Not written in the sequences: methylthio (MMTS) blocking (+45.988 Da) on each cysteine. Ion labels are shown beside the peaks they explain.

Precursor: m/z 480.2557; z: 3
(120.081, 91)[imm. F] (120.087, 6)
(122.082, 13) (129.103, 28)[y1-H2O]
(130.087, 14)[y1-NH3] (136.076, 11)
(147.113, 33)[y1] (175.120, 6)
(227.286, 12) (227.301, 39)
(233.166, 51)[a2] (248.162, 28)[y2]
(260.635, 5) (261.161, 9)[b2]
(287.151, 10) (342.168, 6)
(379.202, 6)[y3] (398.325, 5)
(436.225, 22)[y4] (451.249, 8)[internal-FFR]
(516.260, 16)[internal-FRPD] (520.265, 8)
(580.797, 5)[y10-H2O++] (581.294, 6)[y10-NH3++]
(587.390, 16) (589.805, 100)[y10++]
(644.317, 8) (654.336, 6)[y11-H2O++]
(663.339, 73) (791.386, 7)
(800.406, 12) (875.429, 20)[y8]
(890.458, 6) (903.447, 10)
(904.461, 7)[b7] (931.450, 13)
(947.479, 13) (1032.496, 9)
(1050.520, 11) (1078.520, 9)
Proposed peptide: LFFRPDQVGMTK (high, 98%)
Molecular formula: C66H103N17O17S; Precursor mass error: +1.0 ppm; Order not fixed by the main ion series: L1-F2, F3-R4, P5-Q7

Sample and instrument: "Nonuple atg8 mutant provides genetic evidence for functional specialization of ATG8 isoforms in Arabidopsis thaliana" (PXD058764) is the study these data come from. Species of origin: Arabidopsis thaliana. Experimental condition: strain: Col-0; material: seedlings, 7-day-old; extract: streptavidin pull-down of biotinylated proteins, on-bead trypsin digest. Digest: trypsin. Note that the data were acquired on Orbitrap Exploris 480 with HCD fragmentation.